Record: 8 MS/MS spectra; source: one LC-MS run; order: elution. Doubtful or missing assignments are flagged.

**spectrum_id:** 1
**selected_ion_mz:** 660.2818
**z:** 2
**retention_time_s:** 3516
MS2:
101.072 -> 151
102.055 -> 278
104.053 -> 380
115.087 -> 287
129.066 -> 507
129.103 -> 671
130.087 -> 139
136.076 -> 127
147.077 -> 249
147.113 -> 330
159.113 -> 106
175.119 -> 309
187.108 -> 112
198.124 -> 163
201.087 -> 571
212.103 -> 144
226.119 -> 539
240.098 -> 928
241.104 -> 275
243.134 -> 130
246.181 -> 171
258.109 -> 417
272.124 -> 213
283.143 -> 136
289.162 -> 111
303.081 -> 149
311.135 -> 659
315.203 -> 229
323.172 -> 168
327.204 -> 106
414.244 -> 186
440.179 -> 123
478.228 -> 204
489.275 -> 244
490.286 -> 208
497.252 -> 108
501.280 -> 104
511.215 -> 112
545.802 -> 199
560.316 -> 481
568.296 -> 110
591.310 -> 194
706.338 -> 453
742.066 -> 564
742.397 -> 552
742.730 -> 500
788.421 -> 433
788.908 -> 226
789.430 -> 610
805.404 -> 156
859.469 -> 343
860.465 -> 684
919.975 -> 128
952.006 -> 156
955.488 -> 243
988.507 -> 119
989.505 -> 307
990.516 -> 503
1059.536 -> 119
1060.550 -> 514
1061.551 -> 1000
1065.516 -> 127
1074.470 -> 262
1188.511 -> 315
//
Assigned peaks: 175.119 (y_1 +R), 478.228 (y_4 +TSD), 591.310 (y_5 +L), 706.338 (y_6 +D), 805.404 (y_7 +V), 1074.470 (y_10 +N[Ammonia-loss]GD), 1188.511 (y_11 +N), 104.053 (imm M)
Peptide call: MNN[Ammonia-loss]GDVDLTSDR (0.30) / MN[Ammonia-loss]NGDVDLTSDR (0.10) / none of these (0.60)
Precursor neutral mass: 1318.549 Da

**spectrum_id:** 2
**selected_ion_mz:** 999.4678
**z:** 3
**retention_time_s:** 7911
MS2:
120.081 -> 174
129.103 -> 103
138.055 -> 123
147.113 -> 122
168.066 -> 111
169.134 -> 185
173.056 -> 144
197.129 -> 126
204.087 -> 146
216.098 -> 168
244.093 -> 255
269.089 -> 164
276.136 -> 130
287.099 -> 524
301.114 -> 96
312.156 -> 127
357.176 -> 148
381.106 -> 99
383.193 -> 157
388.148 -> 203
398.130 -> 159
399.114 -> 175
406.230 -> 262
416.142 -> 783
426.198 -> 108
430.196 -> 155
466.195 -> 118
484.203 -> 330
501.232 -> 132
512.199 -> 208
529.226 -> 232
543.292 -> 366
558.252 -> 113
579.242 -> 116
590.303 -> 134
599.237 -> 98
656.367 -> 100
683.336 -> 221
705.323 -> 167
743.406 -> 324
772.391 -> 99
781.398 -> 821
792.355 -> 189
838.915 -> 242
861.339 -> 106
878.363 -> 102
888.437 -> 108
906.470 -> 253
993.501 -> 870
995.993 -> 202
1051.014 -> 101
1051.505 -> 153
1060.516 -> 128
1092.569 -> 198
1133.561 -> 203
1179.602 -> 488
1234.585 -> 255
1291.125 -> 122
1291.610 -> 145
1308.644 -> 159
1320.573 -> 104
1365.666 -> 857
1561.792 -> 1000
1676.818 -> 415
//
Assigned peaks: 147.113 (y_1 +K), 406.230 (y_4 +STA), 543.292 (y_5 +H), 656.367 (y_6 +I), 743.406 (y_7 +S), 906.470 (y_8 +Y), 993.501 (y_9 +S), 1092.569 (y_10 +V), 1179.602 (y_11 +S), 590.303 (y_11^2), 1308.644 (y_12 +E), 1365.666 (y_13 +G), 683.336 (y_13^2), 1561.792 (y_15 +PV), 781.398 (y_15^2), 1676.818 (y_16 +D), 838.915 (y_16^2), 995.993 (y_19^2 +TNV), 1133.561 (y_21^2 +FQ), 1234.585 (y_23^2 +SD), 1291.125 (y_24^2 +L), 173.056 (b_2 +N[Deamidated]G), 287.099 (b_3 +N), 416.142 (b_4 +E), 529.226 (b_5 +L), 878.363 (b_8 +SDF), 1320.573 (b_12), 129.103 (y_1-18), 1291.610 (y_12-17), 772.391 (y_15-18^2), 1051.014 (y_20-18^2), 1051.505 (y_20-17^2), 269.089 (b_3-18), 398.130 (b_4-18), 399.114 (b_4-17), 512.199 (b_5-17), 599.237 (b_6-17), 388.148 (a_4), 501.232 (a_5), 169.134 (int. PV-28), 197.129 (int. PV), 216.098 (int. TN), 244.093 (int. NE), 276.136 (int. FQ), 301.114 (int. GNE), 312.156 (int. VDP), 357.176 (int. NEL), 383.193 (int. PVGE), 426.198 (int. NVDP), 430.196 (int. TNVD), 120.081 (imm F)
Peptide call: N[Deamidated]GNELSDFQTNVDPVGESVSYSIHSTAK (0.80) / NGN[Deamidated]ELSDFQTNVDPVGESVSYSIHSTAK (0.10)
Precursor neutral mass: 2995.382 Da

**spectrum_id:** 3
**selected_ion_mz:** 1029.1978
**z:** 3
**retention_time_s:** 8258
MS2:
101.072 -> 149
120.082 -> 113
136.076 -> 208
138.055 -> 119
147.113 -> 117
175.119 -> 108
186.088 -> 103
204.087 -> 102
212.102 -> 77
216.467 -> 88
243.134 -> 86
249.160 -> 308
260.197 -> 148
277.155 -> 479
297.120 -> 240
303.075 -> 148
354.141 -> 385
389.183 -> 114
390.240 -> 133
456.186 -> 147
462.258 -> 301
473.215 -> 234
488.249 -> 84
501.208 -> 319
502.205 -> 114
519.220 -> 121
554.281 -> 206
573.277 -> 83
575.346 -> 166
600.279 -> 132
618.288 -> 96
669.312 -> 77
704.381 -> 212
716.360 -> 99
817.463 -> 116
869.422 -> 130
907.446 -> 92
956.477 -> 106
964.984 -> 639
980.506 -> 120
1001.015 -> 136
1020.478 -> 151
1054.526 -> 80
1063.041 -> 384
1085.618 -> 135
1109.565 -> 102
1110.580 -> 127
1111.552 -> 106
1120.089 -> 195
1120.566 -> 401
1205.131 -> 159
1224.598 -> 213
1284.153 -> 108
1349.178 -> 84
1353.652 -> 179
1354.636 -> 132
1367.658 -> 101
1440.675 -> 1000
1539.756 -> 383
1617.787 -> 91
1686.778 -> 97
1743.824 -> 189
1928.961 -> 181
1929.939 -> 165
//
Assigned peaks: 175.119 (y_1 +R), 554.281 (y_4 +QHN), 669.312 (y_5 +N[Deamidated]), 869.422 (y_7 +SL), 1110.580 (y_9 +QL), 1367.658 (y_11 +EQ), 1928.961 (y_16), 964.984 (y_16^2), 1063.041 (y_18^2 +PV), 1205.131 (y_21^2 +GIN), 1284.153 (y_23^2 +GT), 277.155 (b_2 +LY), 390.240 (b_3 +L), 907.446 (y_15-18^2), 956.477 (y_16-17^2), 1054.526 (y_18-17^2), 1111.552 (y_19-17^2), 716.360 (b_7-18), 249.160 (a_2), 101.072 (imm Q), 136.076 (imm Y)
Peptide call: LYLEGTGINPVPVDLHEQQLSLN[Deamidated]QHNR (0.95)
Molecular formula: C135H213N39O44
Share of listed intensity explained: 34%
Precursor neutral mass: 3084.572 Da

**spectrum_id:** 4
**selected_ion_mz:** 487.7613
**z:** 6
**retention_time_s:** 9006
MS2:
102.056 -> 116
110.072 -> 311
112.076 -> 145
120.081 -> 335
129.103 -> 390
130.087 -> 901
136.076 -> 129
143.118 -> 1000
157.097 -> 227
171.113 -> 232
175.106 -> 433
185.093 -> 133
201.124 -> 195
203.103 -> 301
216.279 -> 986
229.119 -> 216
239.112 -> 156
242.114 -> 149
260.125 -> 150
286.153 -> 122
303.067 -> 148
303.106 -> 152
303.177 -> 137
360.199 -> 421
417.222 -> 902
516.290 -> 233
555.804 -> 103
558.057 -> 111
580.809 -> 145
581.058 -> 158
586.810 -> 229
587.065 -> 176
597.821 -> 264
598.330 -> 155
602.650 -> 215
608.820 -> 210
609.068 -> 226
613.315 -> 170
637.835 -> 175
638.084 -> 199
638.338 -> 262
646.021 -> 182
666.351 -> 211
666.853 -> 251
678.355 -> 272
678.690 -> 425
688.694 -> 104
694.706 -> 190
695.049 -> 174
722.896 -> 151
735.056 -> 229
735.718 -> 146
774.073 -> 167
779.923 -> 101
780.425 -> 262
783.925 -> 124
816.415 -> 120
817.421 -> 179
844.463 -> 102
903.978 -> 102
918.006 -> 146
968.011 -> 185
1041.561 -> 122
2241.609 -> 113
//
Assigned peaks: 303.177 (y_2 +QR), 360.199 (y_3 +G), 417.222 (y_4 +G), 516.290 (y_5 +V), 597.821 (y_10^2), 666.351 (y_11^2 +H), 722.896 (y_12^2 +L), 779.923 (y_13^2 +N), 968.011 (y_16^2 +TFK), 1041.561 (y_17^2 +F), 694.706 (y_17^3), 774.073 (y_19^3 +TH), 203.103 (b_2 +TT), 260.125 (b_3 +G), 286.153 (y_2-17), 613.315 (y_6-18), 185.093 (b_2-18), 242.114 (b_3-18), 175.106 (a_2), 102.056 (imm E), 110.072 (imm H), 120.081 (imm F), 666.853 (y_11^2 M+1), 780.425 (y_13^2 M+1)
Peptide call: TTGIVETHFTFKNLHFRLFDVGGQR isolated at M+1 (0.99)
Molecular formula: C134H202N38O36
Share of listed intensity explained: 38%
Precursor neutral mass: 2920.524 Da (M+1 peak)

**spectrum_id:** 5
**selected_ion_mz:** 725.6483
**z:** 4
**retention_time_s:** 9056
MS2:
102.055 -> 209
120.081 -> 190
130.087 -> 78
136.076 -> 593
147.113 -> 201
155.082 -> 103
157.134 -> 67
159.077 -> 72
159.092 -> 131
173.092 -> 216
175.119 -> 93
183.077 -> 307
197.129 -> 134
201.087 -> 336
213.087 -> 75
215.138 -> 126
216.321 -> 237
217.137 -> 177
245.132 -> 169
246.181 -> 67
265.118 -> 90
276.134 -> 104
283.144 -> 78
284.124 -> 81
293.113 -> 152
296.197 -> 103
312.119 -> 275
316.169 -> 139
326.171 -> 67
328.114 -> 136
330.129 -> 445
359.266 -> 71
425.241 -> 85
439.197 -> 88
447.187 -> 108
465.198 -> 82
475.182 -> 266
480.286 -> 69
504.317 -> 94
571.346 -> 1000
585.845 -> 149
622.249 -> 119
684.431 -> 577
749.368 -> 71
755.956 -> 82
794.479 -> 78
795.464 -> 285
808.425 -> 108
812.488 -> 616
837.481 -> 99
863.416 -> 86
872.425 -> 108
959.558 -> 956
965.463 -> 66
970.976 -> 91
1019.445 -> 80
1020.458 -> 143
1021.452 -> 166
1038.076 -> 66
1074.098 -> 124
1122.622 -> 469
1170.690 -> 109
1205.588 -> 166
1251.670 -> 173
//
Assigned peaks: 175.119 (y_1 +R), 1170.690 (y_10), 585.845 (y_10^2), 755.956 (y_13^2 +LNI), 837.481 (y_14^2 +Y), 1038.076 (y_18^2), 215.138 (b_2 +LT), 197.129 (b_2-18), 296.197 (b_3-18), 136.076 (imm Y)
Peptide call: LTVPDDIAANCIYLNIPNKGHVLLHR (0.60) / none of these (0.40)
Precursor neutral mass: 2898.564 Da

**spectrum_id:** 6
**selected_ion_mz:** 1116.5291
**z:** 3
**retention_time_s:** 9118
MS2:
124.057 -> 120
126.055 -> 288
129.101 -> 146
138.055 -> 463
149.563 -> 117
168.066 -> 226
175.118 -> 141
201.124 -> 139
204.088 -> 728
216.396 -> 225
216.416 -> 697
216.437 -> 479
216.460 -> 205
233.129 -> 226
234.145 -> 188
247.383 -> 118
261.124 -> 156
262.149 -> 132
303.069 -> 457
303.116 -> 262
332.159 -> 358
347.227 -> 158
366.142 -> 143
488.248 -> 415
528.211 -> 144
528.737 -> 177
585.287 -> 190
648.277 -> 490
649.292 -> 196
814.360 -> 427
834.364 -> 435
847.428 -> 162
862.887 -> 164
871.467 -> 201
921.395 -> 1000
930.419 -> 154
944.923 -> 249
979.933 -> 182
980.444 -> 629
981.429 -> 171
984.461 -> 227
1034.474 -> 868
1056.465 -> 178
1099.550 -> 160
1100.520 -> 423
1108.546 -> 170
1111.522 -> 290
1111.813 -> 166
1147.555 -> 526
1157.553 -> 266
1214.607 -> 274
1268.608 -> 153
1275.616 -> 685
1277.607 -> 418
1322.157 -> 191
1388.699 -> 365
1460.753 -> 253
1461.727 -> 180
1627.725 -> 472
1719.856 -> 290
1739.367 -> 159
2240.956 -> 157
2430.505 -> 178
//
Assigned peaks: 175.118 (y_1 +R), 262.149 (y_2 +S), 488.248 (y_4 +PE), 648.277 (y_5 +C[Carbamidomethyl]), 834.364 (y_6 +W), 921.395 (y_7 +S), 1034.474 (y_8 +I), 1147.555 (y_9 +I), 1275.616 (y_10 +Q), 1388.699 (y_11 +I), 1719.856 (y_14 +PYA), 1056.465 (b_9), 528.737 (b_9^2), 585.287 (b_10^2 +I), 1268.608 (b_11 +V), 1627.725 (b_14 +DED), 814.360 (b_14^2), 862.887 (b_15^2 +P), 979.933 (b_17^2 +YA), 1100.520 (b_19^2 +IQ), 201.124 (int. IS), 233.129 (int. PY-28), 261.124 (int. PY), 332.159 (int. PYA), 980.444 (b_17^2 M+1)
Peptide call: NKDDRPNTDIVDEDPYAIQIISWC[Carbamidomethyl]PESR isolated at M+1 (0.99)
Molecular formula: C143H220N40O51S
Share of listed intensity explained: 50%
Precursor neutral mass: 3346.565 Da (M+1 peak)

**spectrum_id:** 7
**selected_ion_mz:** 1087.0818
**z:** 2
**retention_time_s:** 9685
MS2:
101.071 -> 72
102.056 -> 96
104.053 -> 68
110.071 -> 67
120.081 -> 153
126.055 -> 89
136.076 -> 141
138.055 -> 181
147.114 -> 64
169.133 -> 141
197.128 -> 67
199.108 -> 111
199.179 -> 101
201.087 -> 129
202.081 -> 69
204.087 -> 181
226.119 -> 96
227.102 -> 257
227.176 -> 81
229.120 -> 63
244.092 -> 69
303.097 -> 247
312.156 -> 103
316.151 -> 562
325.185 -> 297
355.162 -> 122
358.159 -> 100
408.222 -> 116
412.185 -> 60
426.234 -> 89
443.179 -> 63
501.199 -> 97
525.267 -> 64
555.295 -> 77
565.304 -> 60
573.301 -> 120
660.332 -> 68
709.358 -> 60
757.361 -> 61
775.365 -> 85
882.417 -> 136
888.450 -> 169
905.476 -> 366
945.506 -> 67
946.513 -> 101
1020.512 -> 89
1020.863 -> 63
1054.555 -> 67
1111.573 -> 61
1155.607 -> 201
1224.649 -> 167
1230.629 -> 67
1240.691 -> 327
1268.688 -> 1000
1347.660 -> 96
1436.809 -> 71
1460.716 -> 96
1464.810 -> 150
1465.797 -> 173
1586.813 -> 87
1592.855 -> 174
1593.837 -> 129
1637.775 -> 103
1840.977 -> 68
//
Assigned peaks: 709.358 (y_6), 905.476 (y_8 +PV), 227.176 (b_2 +LL), 1054.555 (b_9), 1155.607 (b_10 +T), 1268.688 (b_11 +I), 1464.810 (b_13 +PV), 1592.855 (b_14 +Q), 1840.977 (b_16 +TF), 229.120 (y_2-17), 316.151 (y_3-17), 888.450 (y_8-17), 199.179 (a_2), 1240.691 (a_11), 1436.809 (a_13), 325.185 (int. PVQ), 426.234 (int. PVQT), 573.301 (int. PVQTF), 660.332 (int. PVQTFS), 101.071 (imm Q), 102.056 (imm E), 120.081 (imm F)
Peptide call: LLEGEENRITIPVQTFSNL (0.90)
Molecular formula: C96H157N25O32
Share of listed intensity explained: 50%
Precursor neutral mass: 2172.149 Da
Peptide ends: one end was not made by the enzyme

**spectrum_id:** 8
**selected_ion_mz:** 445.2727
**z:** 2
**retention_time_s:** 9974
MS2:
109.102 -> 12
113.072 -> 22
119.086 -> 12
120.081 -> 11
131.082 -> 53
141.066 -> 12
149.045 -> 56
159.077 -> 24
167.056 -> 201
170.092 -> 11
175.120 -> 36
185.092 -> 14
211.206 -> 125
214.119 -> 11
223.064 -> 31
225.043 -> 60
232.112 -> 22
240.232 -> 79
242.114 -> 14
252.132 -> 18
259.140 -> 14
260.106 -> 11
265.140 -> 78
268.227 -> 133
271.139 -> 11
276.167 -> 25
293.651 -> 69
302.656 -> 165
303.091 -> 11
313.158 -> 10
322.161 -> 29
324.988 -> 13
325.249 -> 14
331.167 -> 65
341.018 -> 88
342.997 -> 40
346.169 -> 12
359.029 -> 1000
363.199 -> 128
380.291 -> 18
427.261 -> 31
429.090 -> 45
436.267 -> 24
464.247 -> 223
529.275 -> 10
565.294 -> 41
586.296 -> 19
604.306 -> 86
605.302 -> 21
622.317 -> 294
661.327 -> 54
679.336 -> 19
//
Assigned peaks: 175.120 (y_1 +R), 276.167 (y_2 +T), 363.199 (y_3 +S), 464.247 (y_4 +T), 565.294 (y_5 +T), 622.317 (y_6 +G), 268.227 (b_1 +[Myristoyl]-G), 325.249 (b_2 +G), 259.140 (y_2-17), 346.169 (y_3-17), 604.306 (y_6-18), 302.656 (y_6-18^2), 240.232 (a_1), 436.267 (parent-18^2)
Peptide call: [Myristoyl]-GGTTSTR (0.90)
Molecular formula: C39H72N10O13
Share of listed intensity explained: 35%
Precursor neutral mass: 888.531 Da

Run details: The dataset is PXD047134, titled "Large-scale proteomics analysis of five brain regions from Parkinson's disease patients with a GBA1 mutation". Sample source (organism): Homo sapiens. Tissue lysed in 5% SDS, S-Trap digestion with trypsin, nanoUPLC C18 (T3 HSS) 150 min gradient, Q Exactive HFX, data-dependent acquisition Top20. Sample details: material: brain tissue; clinical group: idiopathic Parkinson's disease. Proteins were subjected to digestion with trypsin. Acquired with HCD fragmentation.